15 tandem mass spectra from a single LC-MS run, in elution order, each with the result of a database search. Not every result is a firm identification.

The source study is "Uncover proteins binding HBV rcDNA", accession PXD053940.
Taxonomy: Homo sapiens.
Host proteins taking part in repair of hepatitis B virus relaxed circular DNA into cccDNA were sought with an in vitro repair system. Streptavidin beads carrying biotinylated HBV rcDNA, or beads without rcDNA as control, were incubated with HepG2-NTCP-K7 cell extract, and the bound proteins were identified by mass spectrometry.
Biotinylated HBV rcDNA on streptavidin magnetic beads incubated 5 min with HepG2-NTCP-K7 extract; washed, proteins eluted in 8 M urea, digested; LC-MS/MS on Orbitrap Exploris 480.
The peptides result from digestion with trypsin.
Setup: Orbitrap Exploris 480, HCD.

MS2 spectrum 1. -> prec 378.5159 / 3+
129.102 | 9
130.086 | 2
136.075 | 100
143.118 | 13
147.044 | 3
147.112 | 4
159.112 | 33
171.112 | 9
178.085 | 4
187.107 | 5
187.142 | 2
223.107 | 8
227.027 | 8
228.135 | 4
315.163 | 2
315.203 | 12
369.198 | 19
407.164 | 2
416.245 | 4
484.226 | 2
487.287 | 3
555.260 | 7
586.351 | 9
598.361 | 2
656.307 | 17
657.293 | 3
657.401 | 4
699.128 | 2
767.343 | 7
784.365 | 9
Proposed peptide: YSVQTADH(+57.02)R
Chance of being right: 0.75
Ion assignments: 136.075 [imm(Y)] | 159.112 [SV-CO internal] | 369.198 [y2] | 656.307 [y5] | 784.365 [y6] | 223.107 [a2] | 555.260 [y4] | 767.343 [y6-NH3] | 187.107 [SV internal] | 228.135 [VQ internal] | 484.226 [y3] | 315.163 [SVQ internal]

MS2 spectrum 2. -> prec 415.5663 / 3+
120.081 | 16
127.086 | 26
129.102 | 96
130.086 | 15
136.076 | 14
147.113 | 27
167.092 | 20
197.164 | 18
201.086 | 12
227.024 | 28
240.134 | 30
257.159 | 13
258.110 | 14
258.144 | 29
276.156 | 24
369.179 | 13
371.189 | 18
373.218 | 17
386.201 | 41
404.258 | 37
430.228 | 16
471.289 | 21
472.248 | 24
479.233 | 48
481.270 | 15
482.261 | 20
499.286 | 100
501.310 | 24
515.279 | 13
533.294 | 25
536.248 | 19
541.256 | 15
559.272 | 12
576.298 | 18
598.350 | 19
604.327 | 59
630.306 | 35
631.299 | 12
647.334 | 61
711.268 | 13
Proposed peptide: KQEIVAEK(+43.01)EK
Chance of being right: 0.90
Precursor error: -0.1 ppm
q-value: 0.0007
Ion assignments: 499.286 [b4] | 129.102 [y1-H2O] | 647.334 [y5] | 386.201 [b3] | 630.306 [y5-NH3] | 240.134 [b2-NH3] | 258.144 [y2-H2O] | 147.113 [y1] | 276.156 [y2] | 471.289 [a4] | 482.261 [b4-NH3] | 598.350 [b5] | 371.189 [QEI internal] | 576.298 [y4] | 430.228 [y3-NH3] | 120.081 [b2-H2O++] | 130.086 [y1-NH3] | 481.270 [b4-H2O] | 258.110 [QE internal] | 369.179 [b3-NH3] | 257.159 [b2] | 201.086 [AE internal] | 559.272 [y4-NH3]

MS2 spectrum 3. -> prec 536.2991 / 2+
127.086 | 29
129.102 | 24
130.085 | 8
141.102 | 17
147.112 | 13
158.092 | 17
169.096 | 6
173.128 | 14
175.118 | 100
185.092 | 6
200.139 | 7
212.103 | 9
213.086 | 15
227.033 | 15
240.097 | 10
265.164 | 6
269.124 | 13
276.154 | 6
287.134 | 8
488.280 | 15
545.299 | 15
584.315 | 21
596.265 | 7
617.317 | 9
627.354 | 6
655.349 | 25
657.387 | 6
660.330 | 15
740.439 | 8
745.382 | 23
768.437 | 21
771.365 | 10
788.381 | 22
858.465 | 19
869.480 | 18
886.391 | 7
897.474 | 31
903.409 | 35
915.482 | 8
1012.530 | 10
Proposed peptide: (+57.02)-RLQEALER
Chance of being right: 0.65
Ion assignments: 175.118 [y1] | 897.474 [b7] | 655.349 [b5] | 745.382 [y6] | 768.437 [b6] | 584.315 [b4] | 858.465 [y7] | 869.480 [a7] | 158.092 [y1-NH3] | 488.280 [y4] | 617.317 [y5] | 740.439 [a6] | 287.134 [y2-NH3] | 627.354 [a5]

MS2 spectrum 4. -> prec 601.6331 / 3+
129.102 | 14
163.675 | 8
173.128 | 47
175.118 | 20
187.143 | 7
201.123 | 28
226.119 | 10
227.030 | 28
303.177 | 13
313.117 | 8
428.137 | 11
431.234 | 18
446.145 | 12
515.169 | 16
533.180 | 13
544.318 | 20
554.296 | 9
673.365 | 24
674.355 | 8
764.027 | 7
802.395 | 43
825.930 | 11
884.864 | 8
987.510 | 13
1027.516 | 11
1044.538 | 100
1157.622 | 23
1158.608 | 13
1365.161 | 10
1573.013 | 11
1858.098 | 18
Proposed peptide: LSDDNTIGK(+57.02)EEIQQR
Chance of being right: 0.75
Ion assignments: 1044.538 [y8] | 173.128 [a2] | 802.395 [y6] | 201.123 [b2] | 673.365 [y5] | 1157.622 [y9] | 175.118 [y1] | 544.318 [y4] | 431.234 [y3] | 987.510 [y7] | 303.177 [y2] | 1027.516 [y8-NH3]

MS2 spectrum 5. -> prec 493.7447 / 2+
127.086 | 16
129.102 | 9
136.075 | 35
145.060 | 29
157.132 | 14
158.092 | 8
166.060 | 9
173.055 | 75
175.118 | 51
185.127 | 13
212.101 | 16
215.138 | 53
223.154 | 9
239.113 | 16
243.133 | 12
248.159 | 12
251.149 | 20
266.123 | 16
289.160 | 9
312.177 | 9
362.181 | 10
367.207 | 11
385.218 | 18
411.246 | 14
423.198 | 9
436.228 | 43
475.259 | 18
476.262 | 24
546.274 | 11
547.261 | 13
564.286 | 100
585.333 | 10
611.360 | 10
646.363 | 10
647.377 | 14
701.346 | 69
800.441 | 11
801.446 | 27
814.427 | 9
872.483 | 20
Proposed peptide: (+43.01)-EIHQFNR
Chance of being right: 0.90
Precursor error: +1.9 ppm
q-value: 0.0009
Ion assignments: 564.286 [y4] | 173.055 [b1] | 701.346 [y5] | 175.118 [y1] | 436.228 [y3] | 145.060 [a1] | 251.149 [IH internal] | 266.123 [HQ internal] | 547.261 [y4-NH3] | 546.274 [y4-H2O] | 814.427 [y6] | 289.160 [y2] | 423.198 [b3] | 223.154 [IH-CO internal] | 158.092 [y1-NH3]

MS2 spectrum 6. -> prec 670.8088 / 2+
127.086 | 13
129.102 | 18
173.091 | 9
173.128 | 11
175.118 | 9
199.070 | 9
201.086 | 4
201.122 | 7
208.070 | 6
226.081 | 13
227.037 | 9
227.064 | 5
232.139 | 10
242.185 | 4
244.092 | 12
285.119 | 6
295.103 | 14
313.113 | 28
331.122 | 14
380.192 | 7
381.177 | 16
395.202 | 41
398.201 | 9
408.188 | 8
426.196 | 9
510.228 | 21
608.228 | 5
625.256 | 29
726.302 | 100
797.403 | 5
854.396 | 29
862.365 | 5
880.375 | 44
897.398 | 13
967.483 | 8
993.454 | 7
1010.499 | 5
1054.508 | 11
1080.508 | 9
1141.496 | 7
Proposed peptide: ENSLK(+43.01)TDDYGR
Chance of being right: 0.90
Precursor error: +2.0 ppm
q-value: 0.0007
Ion assignments: 726.302 [y6] | 880.375 [y7-NH3] | 395.202 [y3] | 625.256 [y5] | 313.113 [b3-H2O] | 510.228 [y4] | 331.122 [b3] | 897.398 [y7] | 226.081 [b2-H2O] | 244.092 [b2] | 173.128 [SL-CO internal] | 232.139 [y2] | 175.118 [y1] | 426.196 [b4-H2O] | 201.122 [SL internal] | 993.454 [y8-NH3] | 227.064 [b2-NH3] | 608.228 [y5-NH3]

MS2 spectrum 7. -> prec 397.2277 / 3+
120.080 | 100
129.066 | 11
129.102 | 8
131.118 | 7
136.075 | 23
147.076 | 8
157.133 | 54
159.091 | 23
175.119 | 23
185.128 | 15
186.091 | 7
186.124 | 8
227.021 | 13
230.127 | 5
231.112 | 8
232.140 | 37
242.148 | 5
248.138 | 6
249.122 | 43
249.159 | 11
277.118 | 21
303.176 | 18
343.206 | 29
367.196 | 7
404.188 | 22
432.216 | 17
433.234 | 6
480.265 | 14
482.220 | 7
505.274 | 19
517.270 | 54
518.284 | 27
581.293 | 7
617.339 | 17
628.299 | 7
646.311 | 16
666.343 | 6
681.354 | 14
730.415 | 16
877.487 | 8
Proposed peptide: ALQFLK(+57.02)EQR
Chance of being right: 0.75
Ion assignments: 120.080 [imm(F)] | 157.133 [a2] | 175.119 [y1] | 303.176 [y2] | 617.339 [y4] | 432.216 [y3] | 730.415 [y5] | 185.128 [b2] | 877.487 [y6]

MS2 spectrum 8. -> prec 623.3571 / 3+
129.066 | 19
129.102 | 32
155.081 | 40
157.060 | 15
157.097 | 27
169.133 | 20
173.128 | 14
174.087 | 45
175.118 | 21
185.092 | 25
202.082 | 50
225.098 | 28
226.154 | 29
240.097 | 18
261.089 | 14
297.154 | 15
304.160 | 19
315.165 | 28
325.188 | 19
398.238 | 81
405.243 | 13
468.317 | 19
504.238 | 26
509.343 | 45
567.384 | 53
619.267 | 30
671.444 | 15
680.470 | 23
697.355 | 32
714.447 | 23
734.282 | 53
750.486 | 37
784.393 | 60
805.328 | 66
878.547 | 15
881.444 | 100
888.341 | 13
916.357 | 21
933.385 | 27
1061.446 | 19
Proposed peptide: NSLSPVQATQKPLVSK(+43.01)K
Chance of being right: 0.35
Ion assignments: 881.444 [b9-NH3] | 202.082 [b2] | 174.087 [a2] | 129.102 [y1-H2O] | 315.165 [b3] | 714.447 [y6] | 325.188 [PVQ internal] | 297.154 [b3-H2O] | 405.243 [y3]

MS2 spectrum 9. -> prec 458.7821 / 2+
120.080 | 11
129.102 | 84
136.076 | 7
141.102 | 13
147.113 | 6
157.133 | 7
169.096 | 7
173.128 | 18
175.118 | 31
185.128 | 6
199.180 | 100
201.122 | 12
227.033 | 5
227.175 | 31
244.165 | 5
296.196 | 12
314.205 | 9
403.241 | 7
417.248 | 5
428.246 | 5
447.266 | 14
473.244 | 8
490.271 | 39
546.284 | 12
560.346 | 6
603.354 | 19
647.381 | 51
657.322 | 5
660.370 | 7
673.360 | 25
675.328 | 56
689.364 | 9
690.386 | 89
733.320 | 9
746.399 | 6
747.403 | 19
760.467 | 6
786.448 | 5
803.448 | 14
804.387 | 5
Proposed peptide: LLSISGK(+43.01)R
Chance of being right: 0.90
Precursor error: -0.6 ppm
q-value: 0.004
Ion assignments: 199.180 [a2] | 690.386 [y6] | 490.271 [y4] | 175.118 [y1] | 227.175 [b2] | 673.360 [y6-NH3] | 603.354 [y5] | 173.128 [LS-CO internal] | 296.196 [b3-H2O] | 201.122 [LS internal] | 314.205 [b3] | 473.244 [y4-NH3] | 403.241 [y3] | 786.448 [y7-NH3]

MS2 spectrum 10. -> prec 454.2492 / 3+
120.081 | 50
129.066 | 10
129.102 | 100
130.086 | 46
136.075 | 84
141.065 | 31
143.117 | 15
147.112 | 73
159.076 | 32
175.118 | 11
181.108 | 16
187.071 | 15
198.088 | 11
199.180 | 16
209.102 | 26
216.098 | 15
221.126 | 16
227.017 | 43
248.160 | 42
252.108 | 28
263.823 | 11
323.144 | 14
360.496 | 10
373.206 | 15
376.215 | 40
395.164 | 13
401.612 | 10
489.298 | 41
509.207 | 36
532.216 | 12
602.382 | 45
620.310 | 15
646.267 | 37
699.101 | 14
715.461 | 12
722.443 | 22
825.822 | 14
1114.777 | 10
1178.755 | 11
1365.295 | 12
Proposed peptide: (+43.01)-AHAGEHLLLGATK
Chance of being right: 0.90
Precursor error: -0.1 ppm
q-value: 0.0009
Ion assignments: 129.102 [y1-H2O] | 147.112 [y1] | 130.086 [y1-NH3] | 602.382 [y6] | 248.160 [y2] | 489.298 [y5] | 376.215 [y4] | 646.267 [b6] | 509.207 [b5] | 252.108 [b2] | 323.144 [b3] | 395.164 [HAGE internal] | 715.461 [y7]

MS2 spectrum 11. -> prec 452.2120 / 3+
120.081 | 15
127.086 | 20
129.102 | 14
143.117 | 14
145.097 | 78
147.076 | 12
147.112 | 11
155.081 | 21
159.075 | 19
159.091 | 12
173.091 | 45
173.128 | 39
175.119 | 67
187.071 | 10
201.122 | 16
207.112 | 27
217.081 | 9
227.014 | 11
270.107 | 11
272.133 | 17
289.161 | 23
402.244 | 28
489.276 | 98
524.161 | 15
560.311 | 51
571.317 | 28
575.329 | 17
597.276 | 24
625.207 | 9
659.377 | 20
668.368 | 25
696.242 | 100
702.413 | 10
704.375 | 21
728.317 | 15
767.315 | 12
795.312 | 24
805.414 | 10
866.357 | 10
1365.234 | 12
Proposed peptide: ATDAEADVASLNR plus a sodium ion in place of a proton (+21.982 Da), site not determined
Chance of being right: 0.90
Ion assignments: 696.242 [b7] | 489.276 [y4] | 145.097 [a2] | 175.119 [y1] | 560.311 [y5] | 173.091 [b2] | 173.128 [SL-CO internal] | 402.244 [y3] | 795.312 [b8] | 289.161 [y2] | 155.081 [b2-H2O] | 659.377 [y6] | 159.075 [AS internal] | 272.133 [y2-NH3] | 201.122 [SL internal] | 767.315 [a8] | 187.071 [AD internal]

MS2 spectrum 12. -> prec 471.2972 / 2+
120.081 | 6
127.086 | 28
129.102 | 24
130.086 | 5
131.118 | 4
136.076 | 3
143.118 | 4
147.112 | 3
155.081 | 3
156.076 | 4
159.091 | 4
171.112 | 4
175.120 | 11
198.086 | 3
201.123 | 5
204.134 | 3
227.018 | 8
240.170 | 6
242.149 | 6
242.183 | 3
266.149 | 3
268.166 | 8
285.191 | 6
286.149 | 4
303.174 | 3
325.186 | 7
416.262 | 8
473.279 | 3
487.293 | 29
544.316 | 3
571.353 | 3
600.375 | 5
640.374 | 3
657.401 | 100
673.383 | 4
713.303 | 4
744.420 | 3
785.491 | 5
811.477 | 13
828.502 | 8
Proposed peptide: LK(+43.01)GLALQR
Chance of being right: 0.80
Runners-up: (+43.01)-LKGLALQR (confidence 0.05)
Ion assignments (top candidate): 657.401 [y6] | 487.293 [y4] | 811.477 [y7-NH3] | 175.120 [y1] | 268.166 [b2-NH3] | 828.502 [y7] | 416.262 [y3] | 325.186 [b3-NH3] | 285.191 [b2] | 242.149 [LQ internal] | 600.375 [y5] | 143.118 [GL-CO internal] | 171.112 [GL internal] | 286.149 [y2-NH3] | 303.174 [y2] | 640.374 [y6-NH3]

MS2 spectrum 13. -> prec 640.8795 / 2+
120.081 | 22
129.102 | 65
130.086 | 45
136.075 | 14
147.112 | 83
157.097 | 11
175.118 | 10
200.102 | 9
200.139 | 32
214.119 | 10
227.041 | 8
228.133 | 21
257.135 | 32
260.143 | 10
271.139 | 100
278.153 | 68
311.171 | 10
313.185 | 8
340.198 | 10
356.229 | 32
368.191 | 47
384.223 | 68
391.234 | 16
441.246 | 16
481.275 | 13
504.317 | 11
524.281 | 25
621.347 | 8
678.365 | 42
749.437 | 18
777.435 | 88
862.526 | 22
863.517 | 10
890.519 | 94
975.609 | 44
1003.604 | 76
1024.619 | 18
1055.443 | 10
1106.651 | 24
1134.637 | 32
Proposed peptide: (+43.01)-GRPGPIGVLLMK
Chance of being right: 0.55
Ion assignments: 890.519 [b9] | 777.435 [b8] | 147.112 [y1] | 1003.604 [b10] | 278.153 [y2] | 129.102 [y1-H2O] | 130.086 [y1-NH3] | 975.609 [a10] | 678.365 [b7] | 1134.637 [b11] | 257.135 [b2] | 1106.651 [a11] | 862.526 [a9] | 1024.619 [y10] | 749.437 [a8] | 391.234 [y3] | 504.317 [y4] | 157.097 [GV internal] | 260.143 [y2-H2O] | 311.171 [b6++] | 621.347 [b6]

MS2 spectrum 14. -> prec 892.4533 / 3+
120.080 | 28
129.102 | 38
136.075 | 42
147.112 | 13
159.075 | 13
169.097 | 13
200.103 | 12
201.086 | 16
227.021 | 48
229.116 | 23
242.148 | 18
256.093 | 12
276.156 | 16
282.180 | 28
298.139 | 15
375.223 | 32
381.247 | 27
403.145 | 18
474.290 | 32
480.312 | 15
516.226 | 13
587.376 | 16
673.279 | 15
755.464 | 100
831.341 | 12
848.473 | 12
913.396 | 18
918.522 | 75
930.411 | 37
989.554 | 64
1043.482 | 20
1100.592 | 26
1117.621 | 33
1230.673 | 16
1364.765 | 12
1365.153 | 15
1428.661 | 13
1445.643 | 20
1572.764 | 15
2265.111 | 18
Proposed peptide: unassigned

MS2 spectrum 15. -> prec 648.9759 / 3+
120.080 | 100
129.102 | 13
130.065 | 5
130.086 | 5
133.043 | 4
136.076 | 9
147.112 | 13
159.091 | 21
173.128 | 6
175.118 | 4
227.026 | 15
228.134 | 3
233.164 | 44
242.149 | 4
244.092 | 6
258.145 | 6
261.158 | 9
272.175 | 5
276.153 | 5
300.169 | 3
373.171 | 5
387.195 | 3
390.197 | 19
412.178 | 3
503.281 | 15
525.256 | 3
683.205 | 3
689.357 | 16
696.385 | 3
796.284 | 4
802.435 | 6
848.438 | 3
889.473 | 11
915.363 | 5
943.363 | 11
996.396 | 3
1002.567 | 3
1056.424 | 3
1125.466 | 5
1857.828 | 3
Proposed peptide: FLQDC(+57.02)QELSLWINEK, carrying a sodium ion in place of a proton (+21.982 Da) at an undetermined site
Chance of being right: 0.90
Ion assignments: 120.080 [imm(F)] | 233.164 [a2] | 159.091 [imm(W)] | 390.197 [y3] | 689.357 [y5] | 503.281 [y4] | 129.102 [y1-H2O] | 147.112 [y1] | 889.473 [y7] | 943.363 [b7] | 261.158 [b2] | 244.092 [NE internal] | 802.435 [y6] | 258.145 [y2-H2O] | 276.153 [y2] | 272.175 [LW-CO internal] | 130.086 [y1-NH3] | 373.171 [y3-NH3] | 915.363 [a7] | 1125.466 [b9-H2O] | 133.043 [imm(C(cam))] | 242.149 [LQ internal] | 300.169 [LW internal] | 1056.424 [b8] | 228.134 [IN internal] | 1002.567 [y8]